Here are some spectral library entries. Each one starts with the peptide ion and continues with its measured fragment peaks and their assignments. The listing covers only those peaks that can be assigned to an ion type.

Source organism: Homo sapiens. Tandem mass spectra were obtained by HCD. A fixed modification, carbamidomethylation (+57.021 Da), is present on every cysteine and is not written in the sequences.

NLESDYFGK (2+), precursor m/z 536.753
129.103 0.056 <y1-H2O> | 136.076 0.050 <immonium Y> |
147.113 0.040 <y1> | 200.140 1.000 <a2> |
204.135 0.134 <y2> | 211.109 0.095 <b2-NH3> |
215.141 0.042 <internal LE-CO> | 228.135 0.295 <b2> |
243.135 0.031 <internal LE> | 340.151 0.045 <b3-NH3> |
351.204 0.152 <y3> | 357.179 0.112 <b3> |
514.269 0.151 <y4> | 629.296 0.062 <y5> |
716.328 0.366 <y6> | 827.359 0.162 <y7-H2O> |
845.371 0.625 <y7>
Certainty: very strong

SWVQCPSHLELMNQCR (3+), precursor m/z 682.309
159.092 0.118 <immonium W> | 175.119 0.098 <y1> |
185.092 0.077 <internal PS> | 200.139 0.075 <internal VQ-CO> |
228.134 0.214 <internal VQ> | 246.123 0.818 <a2> |
274.118 1.000 <b2> | 289.096 0.089 <internal QC> |
373.188 0.068 <b3> | 388.165 0.090 <internal VQC> |
577.251 0.127 <y4> | 600.785 0.158 <y9++> |
644.300 0.062 <y10++> | 692.825 0.350 <y11++> |
708.285 0.159 <y5> | 763.834 0.091 <y12-H2O++> |
764.324 0.168 <y12-NH3++> | 772.841 0.473 <y12++> |
821.373 0.223 <y6> | 827.865 0.274 <y13-H2O++> |
828.359 0.585 <y13-NH3++> | 836.864 0.127 <y13++> |
886.405 0.476 <y14++> | 950.414 0.321 <y7> |
1063.500 0.256 <y8> | 1200.548 0.100 <y9> |
1384.647 0.336 <y11>
Certainty: very strong

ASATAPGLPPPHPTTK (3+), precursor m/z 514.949
129.102 0.079 <y1-H2O> | 131.082 0.107 <a2> |
141.066 0.054 <b2-H2O> | 147.113 0.054 <y1> |
155.082 0.566 <internal PG> | 159.077 0.126 <b2> |
173.092 0.057 <internal AT> | 212.103 0.150 <b3-H2O> |
226.119 0.150 <internal APG> | 235.119 0.074 <internal PH> |
268.165 0.303 <internal PGL> | 313.151 0.271 <b4-H2O> |
331.162 0.086 <b4> | 339.203 0.082 <internal APGL> |
365.217 0.070 <internal PGLP> | 384.187 0.149 <b5-H2O> |
389.216 0.217 <y7++> | 402.195 0.066 <b5> |
428.738 0.059 <y8-H2O++> | 429.224 0.127 <internal PPPH> |
437.743 0.692 <y8++> | 446.260 0.240 <y4> |
571.321 0.161 <y11++> | 583.318 0.057 <y5> |
651.344 0.068 <b8-H2O> | 680.372 0.271 <y6> |
777.425 0.452 <y7> | 874.478 1.000 <y8> |
1044.585 0.057 <y10>
Certainty: very strong